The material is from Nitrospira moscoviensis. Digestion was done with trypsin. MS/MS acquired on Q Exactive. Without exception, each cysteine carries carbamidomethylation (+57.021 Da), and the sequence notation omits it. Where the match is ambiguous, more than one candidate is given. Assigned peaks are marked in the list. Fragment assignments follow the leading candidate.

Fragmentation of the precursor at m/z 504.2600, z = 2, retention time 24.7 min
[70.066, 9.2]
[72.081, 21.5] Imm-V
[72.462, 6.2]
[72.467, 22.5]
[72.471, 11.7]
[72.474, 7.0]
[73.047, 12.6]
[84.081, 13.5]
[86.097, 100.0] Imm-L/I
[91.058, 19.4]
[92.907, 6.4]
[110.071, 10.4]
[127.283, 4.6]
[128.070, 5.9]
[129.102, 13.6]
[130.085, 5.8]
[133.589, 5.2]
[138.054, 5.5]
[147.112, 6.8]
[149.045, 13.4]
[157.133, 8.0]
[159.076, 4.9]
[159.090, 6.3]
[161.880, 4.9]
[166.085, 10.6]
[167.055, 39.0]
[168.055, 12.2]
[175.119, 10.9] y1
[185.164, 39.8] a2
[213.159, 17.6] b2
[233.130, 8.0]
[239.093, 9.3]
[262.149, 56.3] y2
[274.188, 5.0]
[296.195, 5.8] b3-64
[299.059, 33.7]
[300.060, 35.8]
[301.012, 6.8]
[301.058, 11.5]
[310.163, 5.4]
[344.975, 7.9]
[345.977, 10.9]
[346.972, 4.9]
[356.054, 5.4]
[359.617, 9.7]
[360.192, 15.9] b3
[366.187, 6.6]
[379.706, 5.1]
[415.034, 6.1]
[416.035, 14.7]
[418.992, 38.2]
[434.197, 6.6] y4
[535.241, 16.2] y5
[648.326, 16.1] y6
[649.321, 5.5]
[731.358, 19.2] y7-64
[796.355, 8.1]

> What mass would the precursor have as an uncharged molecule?
1006.505 Da [(m/z − 1.00728) × 2].

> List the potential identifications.
IVM(ox)LTGDSR
ID confidence: secure

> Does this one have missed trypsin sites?
The peptide contains none.

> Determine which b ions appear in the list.
b2 and b3.

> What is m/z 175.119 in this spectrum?
m/z 175.119 corresponds to y1, i.e. the last residue (R), charge 1+.

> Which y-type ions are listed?
y1, y2, y4, y5 and y6.